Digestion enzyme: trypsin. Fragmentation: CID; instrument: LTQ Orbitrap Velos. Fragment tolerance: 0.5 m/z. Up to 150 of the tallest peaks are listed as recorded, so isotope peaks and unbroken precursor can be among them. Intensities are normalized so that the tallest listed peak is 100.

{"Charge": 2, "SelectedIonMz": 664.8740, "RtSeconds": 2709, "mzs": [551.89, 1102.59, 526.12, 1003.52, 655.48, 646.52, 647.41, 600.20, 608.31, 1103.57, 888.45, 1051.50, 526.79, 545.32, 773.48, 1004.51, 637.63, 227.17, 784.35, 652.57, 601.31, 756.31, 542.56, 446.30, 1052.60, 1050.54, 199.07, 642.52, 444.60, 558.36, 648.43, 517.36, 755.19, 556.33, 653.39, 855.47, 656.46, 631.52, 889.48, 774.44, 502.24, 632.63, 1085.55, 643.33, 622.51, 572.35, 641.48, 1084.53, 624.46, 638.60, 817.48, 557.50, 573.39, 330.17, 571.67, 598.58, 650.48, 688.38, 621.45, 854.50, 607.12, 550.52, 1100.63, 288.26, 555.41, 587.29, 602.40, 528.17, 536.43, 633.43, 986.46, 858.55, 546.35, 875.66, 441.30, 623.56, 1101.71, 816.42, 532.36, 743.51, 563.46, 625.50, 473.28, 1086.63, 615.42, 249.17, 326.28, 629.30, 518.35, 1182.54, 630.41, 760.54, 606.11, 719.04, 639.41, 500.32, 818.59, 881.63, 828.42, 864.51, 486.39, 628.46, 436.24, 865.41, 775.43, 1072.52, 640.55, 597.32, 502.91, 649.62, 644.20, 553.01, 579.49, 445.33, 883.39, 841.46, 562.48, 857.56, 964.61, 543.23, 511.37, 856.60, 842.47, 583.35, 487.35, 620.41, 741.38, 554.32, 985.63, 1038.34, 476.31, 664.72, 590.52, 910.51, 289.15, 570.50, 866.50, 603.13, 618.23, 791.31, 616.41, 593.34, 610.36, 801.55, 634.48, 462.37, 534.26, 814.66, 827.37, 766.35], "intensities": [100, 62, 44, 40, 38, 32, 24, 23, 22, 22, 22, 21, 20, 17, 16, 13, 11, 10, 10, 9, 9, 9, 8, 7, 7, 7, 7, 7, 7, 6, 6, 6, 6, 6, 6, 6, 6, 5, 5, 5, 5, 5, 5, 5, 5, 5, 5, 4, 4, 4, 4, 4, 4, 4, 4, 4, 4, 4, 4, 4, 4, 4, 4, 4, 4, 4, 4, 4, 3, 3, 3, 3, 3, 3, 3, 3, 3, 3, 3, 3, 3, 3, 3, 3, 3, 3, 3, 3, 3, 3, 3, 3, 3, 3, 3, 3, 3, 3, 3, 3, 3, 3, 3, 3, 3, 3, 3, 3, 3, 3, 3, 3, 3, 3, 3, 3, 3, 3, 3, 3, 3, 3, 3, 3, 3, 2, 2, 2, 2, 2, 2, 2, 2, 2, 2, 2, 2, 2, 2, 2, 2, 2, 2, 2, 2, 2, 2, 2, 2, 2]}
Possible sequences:
- LIVDDLDVNGKK (very high)
PTMs: none; Elemental formula: C58H101N15O20; Calculated monoisotopic mass: 1327.7347 Da; Precursor mass error: -1.0 ppm; Bond coverage: 7 of 11; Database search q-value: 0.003; Order taken from the database: L6-D7, N9-K12
Assignments: y4+ at 446.30, y5+ at 545.32, y7+ at 773.48, y8+ at 888.45, y9+ at 1003.52, y10+ at 1102.59, y10++ at 551.89, y11++ at 608.31, b2+ at 227.17, b3+ at 326.28, b4+ at 441.30, b5+ at 556.33, b7+ at 784.35, b8+ at 883.39, y10-H2O+ at 1084.53, b7-H2O+ at 766.35, precursor-H2O++ at 655.48, y5+ isotope at 546.35, y7+ isotope at 774.44, y8+ isotope at 889.48, y9+ isotope at 1004.51, y10+ isotope at 1103.57